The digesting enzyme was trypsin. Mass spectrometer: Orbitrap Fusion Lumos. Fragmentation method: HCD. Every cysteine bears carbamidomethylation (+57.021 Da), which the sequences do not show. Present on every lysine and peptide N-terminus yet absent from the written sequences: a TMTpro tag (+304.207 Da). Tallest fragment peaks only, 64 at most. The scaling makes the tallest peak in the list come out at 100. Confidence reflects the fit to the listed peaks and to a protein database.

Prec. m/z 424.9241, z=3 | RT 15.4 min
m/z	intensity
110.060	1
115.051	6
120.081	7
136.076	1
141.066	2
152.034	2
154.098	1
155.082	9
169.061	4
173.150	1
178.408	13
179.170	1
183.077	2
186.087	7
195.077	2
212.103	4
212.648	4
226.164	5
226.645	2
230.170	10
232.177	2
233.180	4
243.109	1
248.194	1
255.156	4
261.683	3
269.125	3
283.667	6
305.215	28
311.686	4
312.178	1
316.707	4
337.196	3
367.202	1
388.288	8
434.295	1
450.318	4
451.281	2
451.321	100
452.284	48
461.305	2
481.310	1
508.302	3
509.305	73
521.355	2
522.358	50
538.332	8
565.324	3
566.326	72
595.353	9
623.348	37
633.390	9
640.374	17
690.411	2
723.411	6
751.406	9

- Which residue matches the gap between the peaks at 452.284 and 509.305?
  Subtraction gives 57.021, which matches the residue mass of glycine (G) (57.021).

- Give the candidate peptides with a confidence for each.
  FGGGQAK
Match confidence: 99%

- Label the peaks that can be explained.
  451.321 is y1+ +K, 226.164 is y1++, 522.358 is y2+ +A, 261.683 is y2++, 452.284 is b1+ +F, 509.305 is b2+ +G, 566.326 is b3+ +G, 623.348 is b4+ +G, 751.406 is b5+ +Q, 434.295 is y1-NH3+, 633.390 is y3-NH3+, 690.411 is y4-NH3+, 481.310 is a2+, 538.332 is a3+, 595.353 is a4+, 723.411 is a5+, 115.051 is int(GG), 186.087 is int(GQ), 243.109 is int(GGQ), 120.081 is Imm-F, 305.215 is whole tag

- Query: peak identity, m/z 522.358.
  The m/z 522.358 peak is y2+, meaning the last 2 residues (AK), charge 1+.